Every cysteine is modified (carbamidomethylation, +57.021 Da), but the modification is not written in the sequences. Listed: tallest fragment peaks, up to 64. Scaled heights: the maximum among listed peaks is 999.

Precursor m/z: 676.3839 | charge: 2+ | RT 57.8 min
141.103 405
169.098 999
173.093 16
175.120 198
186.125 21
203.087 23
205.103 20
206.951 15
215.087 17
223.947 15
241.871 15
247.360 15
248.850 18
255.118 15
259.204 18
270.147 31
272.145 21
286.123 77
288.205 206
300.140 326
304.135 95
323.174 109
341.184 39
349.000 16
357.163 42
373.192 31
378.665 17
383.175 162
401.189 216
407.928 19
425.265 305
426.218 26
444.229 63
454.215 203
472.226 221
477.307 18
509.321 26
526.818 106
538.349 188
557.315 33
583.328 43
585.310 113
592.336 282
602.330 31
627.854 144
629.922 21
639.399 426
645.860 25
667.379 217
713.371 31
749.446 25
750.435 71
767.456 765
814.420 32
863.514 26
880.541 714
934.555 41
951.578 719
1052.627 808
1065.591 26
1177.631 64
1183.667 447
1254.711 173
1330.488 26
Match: PAMTALQTLHLR
Certainty: high
Mods: none
Elemental formula: C59H102N18O16S
Calculated mass: 1350.7442 Da
Intensity explained: 93%
Cleavages seen: 11 of 11
Protein match: Protein flightless-1 homolog (FLII, Q13045)
Location: 195-206
Taxon: Homo sapiens
Precursor neutral mass: 1350.753 Da
Labelled peaks: b2 = 169.098; y9 = 1052.627; y6 = 767.456; y8 = 951.578; y7 = 880.541; y10 = 1183.667; y5 = 639.399; a2 = 141.103; b3 = 300.140; y3 = 425.265; y10²⁺ = 592.336; b5 = 472.226; p-H2O²⁺ = 667.379; b4 = 401.189; y2 = 288.205; b5-H2O = 454.215; y1 = 175.120; y4 = 538.349; y11 = 1254.711; b4-H2O = 383.175; y11²⁺ = 627.854; b6 = 585.310; y9²⁺ = 526.818; AMT internal = 304.135; AMT-H2O internal = 286.123; y6-NH3 = 750.435; a5 = 444.229; y10-H2O²⁺ = 583.328; y8-NH3 = 934.555; a6 = 557.315; b8 = 814.420; b7 = 713.371; a4 = 373.192; y7-NH3 = 863.514; y6-H2O = 749.446; AM internal = 203.087; a3 = 272.145; TA internal = 173.093

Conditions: The sample under study is from Homo sapiens. Precursor fragmentation: HCD.